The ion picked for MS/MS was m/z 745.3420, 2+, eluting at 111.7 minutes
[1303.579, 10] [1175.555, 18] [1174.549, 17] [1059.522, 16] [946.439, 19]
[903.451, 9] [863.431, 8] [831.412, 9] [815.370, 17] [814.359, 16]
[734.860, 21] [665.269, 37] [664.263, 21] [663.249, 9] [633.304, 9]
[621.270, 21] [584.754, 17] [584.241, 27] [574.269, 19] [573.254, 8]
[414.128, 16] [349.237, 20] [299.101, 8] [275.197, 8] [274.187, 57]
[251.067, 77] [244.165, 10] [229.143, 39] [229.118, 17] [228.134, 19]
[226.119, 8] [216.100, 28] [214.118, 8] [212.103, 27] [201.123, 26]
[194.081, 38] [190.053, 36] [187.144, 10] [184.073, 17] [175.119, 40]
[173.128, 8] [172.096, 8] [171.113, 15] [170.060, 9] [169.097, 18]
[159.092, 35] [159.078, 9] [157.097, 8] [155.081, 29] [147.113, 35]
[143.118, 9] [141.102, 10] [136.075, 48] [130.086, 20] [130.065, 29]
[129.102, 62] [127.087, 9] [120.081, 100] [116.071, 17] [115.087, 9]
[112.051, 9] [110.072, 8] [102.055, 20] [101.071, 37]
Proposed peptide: WEDLDLDDVDVR - 90%
Formula: C64H96N16O25 | Theoretical neutral mass: 1488.6733 Da | Share of listed intensity explained: 17% | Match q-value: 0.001 | Protein match: Ferredoxin--nitrite reductase, chloroplastic (D9Q98_009256, A0A9D4TP38) | Taxon: Chlorella vulgaris | Precursor neutral mass: 1488.669 Da
Peak labels:
274.187 y2
175.119 y1
159.092 immonium W
102.055 immonium E
946.439 y8
1175.555 y10 isotope
1174.549 y10
1059.522 y9
1303.579 y11
831.412 y7

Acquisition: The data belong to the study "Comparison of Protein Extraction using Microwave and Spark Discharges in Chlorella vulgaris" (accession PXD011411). The biological material was derived from Chlorella vulgaris. Experimental condition: material: whole cells; treatment: spark discharge; extract: pellet; time: directly processed. Digestion of the proteins employed trypsin. The mass spectrometer used was Q Exactive, with HCD as the fragmentation method.